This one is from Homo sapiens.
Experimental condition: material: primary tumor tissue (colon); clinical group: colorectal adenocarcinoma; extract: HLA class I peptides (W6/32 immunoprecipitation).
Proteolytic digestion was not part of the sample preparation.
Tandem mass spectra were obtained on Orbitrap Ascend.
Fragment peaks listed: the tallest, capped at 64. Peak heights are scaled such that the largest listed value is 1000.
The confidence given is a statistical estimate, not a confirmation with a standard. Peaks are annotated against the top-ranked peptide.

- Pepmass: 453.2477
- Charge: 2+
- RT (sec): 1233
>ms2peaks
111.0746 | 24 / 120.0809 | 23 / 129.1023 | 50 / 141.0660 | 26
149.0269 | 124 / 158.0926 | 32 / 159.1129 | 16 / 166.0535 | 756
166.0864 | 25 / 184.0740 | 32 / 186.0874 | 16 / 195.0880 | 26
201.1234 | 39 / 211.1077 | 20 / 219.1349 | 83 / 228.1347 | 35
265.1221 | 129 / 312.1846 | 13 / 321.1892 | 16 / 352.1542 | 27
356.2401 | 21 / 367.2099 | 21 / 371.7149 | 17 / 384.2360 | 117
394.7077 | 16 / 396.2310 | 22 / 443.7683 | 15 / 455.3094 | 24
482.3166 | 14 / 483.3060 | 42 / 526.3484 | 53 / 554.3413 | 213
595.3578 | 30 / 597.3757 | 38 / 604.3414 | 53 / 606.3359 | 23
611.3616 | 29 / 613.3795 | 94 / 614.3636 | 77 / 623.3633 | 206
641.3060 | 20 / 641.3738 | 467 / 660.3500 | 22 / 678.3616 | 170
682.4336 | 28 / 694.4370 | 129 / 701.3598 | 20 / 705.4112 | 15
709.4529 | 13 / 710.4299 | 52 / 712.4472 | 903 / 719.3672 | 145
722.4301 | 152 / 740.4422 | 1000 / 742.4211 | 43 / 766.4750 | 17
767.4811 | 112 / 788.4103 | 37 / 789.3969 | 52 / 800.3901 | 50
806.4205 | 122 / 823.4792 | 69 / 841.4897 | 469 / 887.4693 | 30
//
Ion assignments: {"166.0535": "y1 +M(+15.99)", "265.1221": "y2 +V", "352.1542": "y3 +S", "678.3616": "y6 +RVA", "806.4205": "y7 +Q", "228.1347": "b2 +VQ", "384.2360": "b3 +R", "483.3060": "b4 +V", "554.3413": "b5 +A", "641.3738": "b6 +S", "321.1892": "b6++", "740.4422": "b7 +V", "201.1234": "y2-CH4SO", "614.3636": "y6-CH4SO", "660.3500": "y6-H2O", "742.4211": "y7-CH4SO", "788.4103": "y7-H2O", "789.3969": "y7-NH3", "394.7077": "y7-H2O++", "211.1077": "b2-NH3", "367.2099": "b3-NH3", "623.3633": "b6-H2O", "312.1846": "b6-H2O++", "722.4301": "b7-H2O", "356.2401": "a3", "455.3094": "a4", "526.3484": "a5", "613.3795": "a6", "712.4472": "a7"}
Plausible peptides: {"VQRVASVM(+15.99)": "near certain"}
PTMs: oxidation on M8
Elemental formula: C37H68N12O12S
Calculated monoisotopic mass: 904.4800 Da
Precursor mass error: +0.9 ppm
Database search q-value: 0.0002
Protein: Proteasome subunit alpha type-2 (PSMA2, P25787)
Measured neutral mass: 904.481 Da
Residues the ladder does not order: none